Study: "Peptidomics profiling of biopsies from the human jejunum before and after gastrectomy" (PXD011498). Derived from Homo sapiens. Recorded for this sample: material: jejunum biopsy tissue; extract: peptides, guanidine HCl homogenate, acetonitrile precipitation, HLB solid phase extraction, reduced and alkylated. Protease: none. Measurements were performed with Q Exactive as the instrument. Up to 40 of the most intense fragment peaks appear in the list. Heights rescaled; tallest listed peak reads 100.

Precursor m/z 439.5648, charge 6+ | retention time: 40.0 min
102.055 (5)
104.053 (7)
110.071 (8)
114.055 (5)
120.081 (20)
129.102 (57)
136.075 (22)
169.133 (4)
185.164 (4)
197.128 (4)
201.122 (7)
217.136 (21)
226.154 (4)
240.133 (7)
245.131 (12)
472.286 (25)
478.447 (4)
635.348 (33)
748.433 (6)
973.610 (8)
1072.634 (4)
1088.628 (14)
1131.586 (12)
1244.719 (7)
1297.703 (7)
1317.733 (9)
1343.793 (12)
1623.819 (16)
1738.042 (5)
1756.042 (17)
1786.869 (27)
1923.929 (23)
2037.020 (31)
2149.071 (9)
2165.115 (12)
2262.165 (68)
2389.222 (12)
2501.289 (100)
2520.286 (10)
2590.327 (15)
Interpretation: [Acetyl]-AEKPKLHYFNARGRMESTRWL
Confidence: good, 90%
Other contenders: none close
Precursor mass error: -1.6 ppm
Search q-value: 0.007
Protein: Glutathione S-transferase A1 (GSTA1, P08263)
Protein's organism: Homo sapiens
Measured neutral mass: 2631.345 Da
Fragment annotation: 1623.819 [y13]; 1786.869 [y14]; 1923.929 [y15]; 2037.020 [y16]; 2165.115 [y17]; 2262.165 [y18]; 1131.586 [y18²⁺]; 114.055 [b1]; 2501.289 [b20]; 226.154 [int. KP]; 102.055 [imm. E]; 104.053 [imm. M]; 110.071 [imm. H]; 120.081 [imm. F]; 136.075 [imm. Y]